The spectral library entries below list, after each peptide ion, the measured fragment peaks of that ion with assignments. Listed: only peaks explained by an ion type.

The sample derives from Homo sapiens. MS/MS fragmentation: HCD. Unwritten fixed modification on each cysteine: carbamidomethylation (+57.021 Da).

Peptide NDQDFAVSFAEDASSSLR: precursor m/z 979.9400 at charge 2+
ion 120.081: 180 "immonium F"
ion 158.093: 19 "y(1)-NH3"
ion 171.114: 17 "AV internal"
ion 175.119: 189 "y(1)"
ion 230.078: 82 "b(2)"
ion 235.107: 20 "SF internal"
ion 244.093: 113 "DQ internal"
ion 263.103: 36 "DF internal"
ion 334.140: 35 "DFA internal"
ion 340.130: 18 "b(3)-H2O"
ion 341.109: 72 "b(3)-NH3"
ion 358.136: 99 "b(3)"
ion 359.121: 71 "DQD internal"
ion 375.234: 33 "y(3)"
ion 391.163: 29 "QDF internal"
ion 445.170: 35 "a(4)"
ion 456.135: 31 "b(4)-NH3"
ion 462.202: 35 "QDFA internal"
ion 462.265: 56 "y(4)"
ion 463.185: 31 "FAED internal"
ion 473.164: 171 "b(4)"
ion 549.300: 105 "y(5)"
ion 592.239: 20 "a(5)"
ion 603.212: 34 "b(5)-NH3"
ion 620.234: 71 "b(5)"
ion 620.338: 260 "y(6)"
ion 673.256: 32 "b(6)-H2O"
ion 674.238: 126 "b(6)-NH3"
ion 691.271: 106 "b(6)"
ion 735.364: 101 "y(7)"
ion 773.306: 24 "b(7)-NH3"
ion 790.344: 20 "b(7)"
ion 864.411: 172 "y(8)"
ion 935.446: 291 "y(9)"
ion 1082.518: 272 "y(10)"
ion 1169.547: 999 "y(11)"
ion 1250.596: 24 "y(12)-H2O"
ion 1268.612: 447 "y(12)"
ion 1339.654: 283 "y(13)"
ion 1486.740: 124 "y(14)"
Confidence in the match: secure, 99%

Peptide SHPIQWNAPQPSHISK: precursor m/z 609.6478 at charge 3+
ion 129.102: 142 "y(1)-H2O"
ion 130.086: 51 "y(1)-NH3"
ion 147.113: 96 "y(1)"
ion 159.092: 273 "immonium W"
ion 169.097: 23 "AP internal"
ion 173.129: 62 "IS-CO internal"
ion 183.149: 110 "PI-CO internal"
ion 197.103: 84 "a(2)"
ion 198.123: 100 "PQ-CO internal"
ion 201.123: 24 "IS internal"
ion 207.088: 52 "b(2)-H2O"
ion 211.144: 77 "PI internal"
ion 223.155: 21 "HI-CO internal"
ion 225.098: 725 "b(2)"
ion 226.119: 367 "PQ internal"
ion 234.145: 147 "y(2)"
ion 251.151: 48 "HI internal"
ion 301.130: 100 "WN internal"
ion 304.140: 47 "b(3)-H2O"
ion 322.151: 162 "b(3)"
ion 334.690: 58 "y(6)²⁺"
ion 339.202: 254 "PIQ internal"
ion 347.229: 27 "y(3)"
ion 372.167: 22 "WNA internal"
ion 407.240: 92 "a(4)"
ion 423.698: 63 "b(7)-NH3²⁺"
ion 432.211: 73 "b(7)²⁺"
ion 435.234: 310 "b(4)"
ion 447.245: 138 "y(8)²⁺"
ion 467.731: 56 "b(8)²⁺"
ion 484.287: 68 "y(4)"
ion 522.267: 49 "PSHIS internal"
ion 525.282: 58 "PIQW internal"
ion 535.300: 22 "a(5)"
ion 547.262: 81 "PQPSH internal"
ion 553.310: 22 "y(5)-H2O"
ion 563.293: 412 "b(5)"
ion 571.319: 55 "y(5)"
ion 639.326: 97 "PIQWN internal"
ion 650.362: 46 "y(6)-H2O"
ion 668.372: 999 "y(6)"
ion 687.847: 19 "y(12)-H2O²⁺"
ion 710.362: 163 "PIQWNA internal"
ion 721.381: 19 "a(6)"
ion 731.364: 28 "b(6)-H2O"
ion 749.372: 119 "b(6)"
ion 778.421: 21 "y(7)-H2O"
ion 779.407: 154 "y(7)-NH3"
ion 793.412: 20 "y(14)-NH3²⁺"
ion 796.430: 20 "y(7)"
ion 845.406: 19 "b(7)-H2O"
ion 846.396: 24 "b(7)-NH3"
ion 863.415: 177 "b(7)"
ion 875.476: 56 "y(8)-H2O"
ion 893.484: 694 "y(8)"
ion 906.455: 22 "a(8)"
ion 916.442: 22 "b(8)-H2O"
ion 917.426: 22 "b(8)-NH3"
ion 934.455: 245 "b(8)"
ion 964.518: 78 "y(9)"
ion 1078.559: 64 "y(10)"
ion 1264.635: 81 "y(11)"
Confidence in the match: secure, 99%